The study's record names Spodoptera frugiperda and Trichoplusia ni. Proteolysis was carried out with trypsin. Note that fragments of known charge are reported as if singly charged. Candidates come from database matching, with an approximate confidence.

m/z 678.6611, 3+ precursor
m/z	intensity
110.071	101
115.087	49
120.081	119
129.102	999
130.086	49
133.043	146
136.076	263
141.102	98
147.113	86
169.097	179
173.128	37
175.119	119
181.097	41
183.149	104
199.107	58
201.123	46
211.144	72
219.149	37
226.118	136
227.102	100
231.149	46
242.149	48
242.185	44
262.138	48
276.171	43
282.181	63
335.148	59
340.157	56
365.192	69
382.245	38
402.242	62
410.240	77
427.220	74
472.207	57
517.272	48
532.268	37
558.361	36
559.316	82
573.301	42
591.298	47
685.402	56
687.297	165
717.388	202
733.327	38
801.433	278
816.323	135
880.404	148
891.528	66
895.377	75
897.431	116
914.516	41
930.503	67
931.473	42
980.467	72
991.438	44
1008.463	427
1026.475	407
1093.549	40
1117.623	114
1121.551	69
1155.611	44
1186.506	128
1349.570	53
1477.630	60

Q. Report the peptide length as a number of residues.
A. It contains 17 residues.

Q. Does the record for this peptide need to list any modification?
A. Yes, namely carbamidomethylation on C9 and carbamidomethylation on C16.

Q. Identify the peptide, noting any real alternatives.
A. KFPALGAYC[Carbamidomethyl]PLESQHC[Carbamidomethyl]R - 99%

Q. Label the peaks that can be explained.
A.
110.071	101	imm. H
115.087	49	none
120.081	119	imm. F
129.102	999	none
130.086	49	none
133.043	146	imm. C(cam)
136.076	263	imm. Y
141.102	98	none
147.113	86	none
169.097	179	none
173.128	37	none
175.119	119	y1
181.097	41	none
183.149	104	none
199.107	58	none
201.123	46	none
211.144	72	none
219.149	37	none
226.118	136	none
227.102	100	none
231.149	46	none
242.149	48	int(ALG)
242.185	44	none
262.138	48	none
276.171	43	b2
282.181	63	int(PAL)
335.148	59	y2
340.157	56	none
365.192	69	none
382.245	38	none
402.242	62	none
410.240	77	int(PALGA)
427.220	74	int(PLES)
472.207	57	y3
517.272	48	none
532.268	37	none
558.361	36	none
559.316	82	none
573.301	42	int(PALGAY)
591.298	47	none
685.402	56	b7
687.297	165	y5
717.388	202	none
733.327	38	none
801.433	278	none
816.323	135	none
880.404	148	none
891.528	66	none
895.377	75	none
897.431	116	none
914.516	41	none
930.503	67	none
931.473	42	none
980.467	72	none
991.438	44	none
1008.463	427	y8-H2O
1026.475	407	y8
1093.549	40	none
1117.623	114	none
1121.551	69	none
1155.611	44	none
1186.506	128	y9
1349.570	53	y10
1477.630	60	y12

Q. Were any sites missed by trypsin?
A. Missed cleavages: 1; C-terminal to K1.

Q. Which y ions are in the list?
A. y1, y2, y3, y5, y8, y9, y10 and y12.

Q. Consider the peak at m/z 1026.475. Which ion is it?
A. The identity of the m/z 1026.475 peak is y8: the last 8 residues (PLESQHCR), charge 1+.